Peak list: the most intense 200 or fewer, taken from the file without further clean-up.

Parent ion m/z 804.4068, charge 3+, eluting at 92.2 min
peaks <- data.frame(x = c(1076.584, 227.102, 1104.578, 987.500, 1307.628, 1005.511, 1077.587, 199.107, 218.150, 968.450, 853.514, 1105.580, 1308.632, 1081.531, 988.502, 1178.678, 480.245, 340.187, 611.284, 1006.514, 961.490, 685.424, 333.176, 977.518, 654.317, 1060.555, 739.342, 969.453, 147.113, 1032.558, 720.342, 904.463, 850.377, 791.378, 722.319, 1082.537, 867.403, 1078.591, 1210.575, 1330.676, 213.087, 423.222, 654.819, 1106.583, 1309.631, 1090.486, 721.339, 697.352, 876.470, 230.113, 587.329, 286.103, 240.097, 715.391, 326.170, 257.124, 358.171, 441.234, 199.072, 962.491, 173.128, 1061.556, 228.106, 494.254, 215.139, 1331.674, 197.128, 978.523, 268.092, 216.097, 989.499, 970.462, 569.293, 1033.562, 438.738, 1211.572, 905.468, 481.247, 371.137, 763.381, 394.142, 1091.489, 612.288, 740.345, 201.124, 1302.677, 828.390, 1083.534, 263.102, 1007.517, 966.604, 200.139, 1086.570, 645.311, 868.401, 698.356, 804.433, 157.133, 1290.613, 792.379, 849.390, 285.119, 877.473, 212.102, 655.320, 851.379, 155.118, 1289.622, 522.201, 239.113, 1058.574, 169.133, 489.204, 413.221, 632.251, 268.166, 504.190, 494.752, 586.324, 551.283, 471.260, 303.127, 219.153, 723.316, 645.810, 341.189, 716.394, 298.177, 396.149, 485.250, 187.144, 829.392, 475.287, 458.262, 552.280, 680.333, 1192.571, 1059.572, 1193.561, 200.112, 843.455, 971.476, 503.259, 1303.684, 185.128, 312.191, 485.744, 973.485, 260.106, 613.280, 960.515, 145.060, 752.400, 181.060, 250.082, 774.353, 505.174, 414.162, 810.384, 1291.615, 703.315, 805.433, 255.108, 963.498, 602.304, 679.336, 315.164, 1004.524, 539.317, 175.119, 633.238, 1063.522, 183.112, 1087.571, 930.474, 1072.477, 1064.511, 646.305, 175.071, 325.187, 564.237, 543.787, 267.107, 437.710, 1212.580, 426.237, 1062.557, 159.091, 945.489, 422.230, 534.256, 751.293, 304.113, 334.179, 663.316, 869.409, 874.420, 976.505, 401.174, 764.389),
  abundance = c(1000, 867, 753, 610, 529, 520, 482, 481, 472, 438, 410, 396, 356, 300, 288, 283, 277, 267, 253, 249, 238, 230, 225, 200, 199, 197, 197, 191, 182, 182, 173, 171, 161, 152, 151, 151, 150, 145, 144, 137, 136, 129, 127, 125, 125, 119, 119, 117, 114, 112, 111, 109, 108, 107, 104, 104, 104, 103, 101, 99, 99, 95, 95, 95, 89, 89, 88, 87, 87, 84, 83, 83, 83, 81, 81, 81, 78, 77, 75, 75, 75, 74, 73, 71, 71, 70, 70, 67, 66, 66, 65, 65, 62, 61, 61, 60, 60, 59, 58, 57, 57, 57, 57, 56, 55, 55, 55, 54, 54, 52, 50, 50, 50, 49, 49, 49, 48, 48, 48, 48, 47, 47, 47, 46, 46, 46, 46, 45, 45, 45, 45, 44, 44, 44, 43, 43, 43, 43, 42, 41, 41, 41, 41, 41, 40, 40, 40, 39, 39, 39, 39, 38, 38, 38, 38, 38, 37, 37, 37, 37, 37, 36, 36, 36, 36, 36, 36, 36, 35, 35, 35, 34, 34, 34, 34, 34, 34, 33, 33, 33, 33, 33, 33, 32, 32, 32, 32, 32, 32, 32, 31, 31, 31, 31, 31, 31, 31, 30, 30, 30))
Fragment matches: 147.11 [y1+ +K], 218.15 [y2+ +A], 333.18 [y3+ +D], 480.25 [y4+ +F], 611.28 [y5+ +M], 739.34 [y6+ +Q], 867.40 [y7+ +Q], 968.45 [y8+ +T], 1081.53 [y9+ +L], 1210.58 [y10+ +E], 1307.63 [y11+ +P], 654.32 [y11++], 145.06 [b2+ +GS], 401.17 [b4+ +QQ], 564.24 [b5+ +Y], 720.34 [b6+ +R], 791.38 [b7+ +A], 904.46 [b8+ +L], 1005.51 [b9+ +T], 503.26 [b9++], 1104.58 [b10+ +V], 1330.68 [b12+ +PE], 200.14 [y2-H2O+], 201.12 [y2-NH3+], 315.16 [y3-H2O+], 722.32 [y6-NH3+], 849.39 [y7-H2O+], 850.38 [y7-NH3+], 1063.52 [y9-H2O+], 1064.51 [y9-NH3+], 1192.57 [y10-H2O+], 1289.62 [y11-H2O+], 1290.61 [y11-NH3+], 645.31 [y11-H2O++], 255.11 [b3-H2O+], 703.32 [b6-NH3+], 774.35 [b7-NH3+], 987.50 [b9-H2O+], 494.25 [b9-H2O++], 1086.57 [b10-H2O+], 543.79 [b10-H2O++], 763.38 [a7+], 876.47 [a8+], 977.52 [a9+], 1076.58 [a10+], 1302.68 [a12+], 157.13 [int(AL-CO)], 169.13 [int(VP-CO)], 185.13 [int(AL)], 187.14 [int(LT-CO)], 197.13 [int(VP)], 199.11 [int(PE-CO)], 212.10 [int(TQ-H2O)], 215.14 [int(LT)], 216.10 [int(SQ)], 227.10 [int(PE)], 230.11 [int(TQ)], 257.12 [int(QQ)], 260.11 [int(QM)], 263.10 [int(FD)], 298.18 [int(TVP)], 326.17 [int(VPE)], 340.19 [int(PEL)], 358.17 [int(TQQ)], 394.14 [int(MFD)], 441.23 [int(PELT)], 522.20 [int(QMFD)], 569.29 [int(PELTQ)], 697.35 [int(PELTQQ)], 200.11 [int(PE-CO) isotope], 219.15 [y2+ isotope], 228.11 [int(PE) isotope], 334.18 [y3+ isotope], 341.19 [int(PEL) isotope], 481.25 [y4+ isotope], 494.75 [b9-H2O++ isotope], 612.29 [y5+ isotope], 645.81 [y11-H2O++ isotope], 654.82 [y11++ isotope], 655.32 [y11++ 2nd isotope], 698.36 [int(PELTQQ) isotope], 721.34 [b6+ isotope], 723.32 [y6-NH3+ isotope], 740.35 [y6+ isotope], 764.39 [a7+ isotope], 792.38 [b7+ isotope], 851.38 [y7-NH3+ isotope], 868.40 [y7+ isotope], 869.41 [y7+ 2nd isotope], 877.47 [a8+ isotope], 905.47 [b8+ isotope], 969.45 [y8+ isotope], 970.46 [y8+ 2nd isotope], 978.52 [a9+ isotope], 988.50 [b9-H2O+ isotope], 989.50 [b9-H2O+ 2nd isotope], 1006.51 [b9+ isotope], 1007.52 [b9+ 2nd isotope], 1077.59 [a10+ isotope], 1078.59 [a10+ 2nd isotope], 1082.54 [y9+ isotope], 1083.53 [y9+ 2nd isotope], 1087.57 [b10-H2O+ isotope], 1105.58 [b10+ isotope], 1106.58 [b10+ 2nd isotope], 1211.57 [y10+ isotope], 1212.58 [y10+ 2nd isotope], 1291.62 [y11-NH3+ isotope], 1303.68 [a12+ isotope], 1308.63 [y11+ isotope], 1309.63 [y11+ 2nd isotope], 1331.67 [b12+ isotope]
Assignment: GSQQYRALTVPELTQQMFDAK [0.99]
Mods: none
Molecular formula: C105H167N29O34S
Monoisotopic mass: 2410.1951 Da
Precursor mass error: +1.4 ppm
Intensity explained: 74%
Bonds covered: 18 of 20
Residues the ladder does not order: G1-S2

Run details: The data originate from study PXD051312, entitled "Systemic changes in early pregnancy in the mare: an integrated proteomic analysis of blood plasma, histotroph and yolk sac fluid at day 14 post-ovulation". The origin of the sample is Equus caballus. Plasma lysed in Na2CO3 with inhibitors, sonicated, urea/thiourea denatured, reduced (DTT), alkylated (iodoacetamide), Lys-C/trypsin digested, lipids precipitated with formic acid, desalted; processed in batches of 12; LC-MS/MS on Orbitrap (Exactive Plus / Exploris 480). Proteolysis: trypsin. Fragmentation = HCD.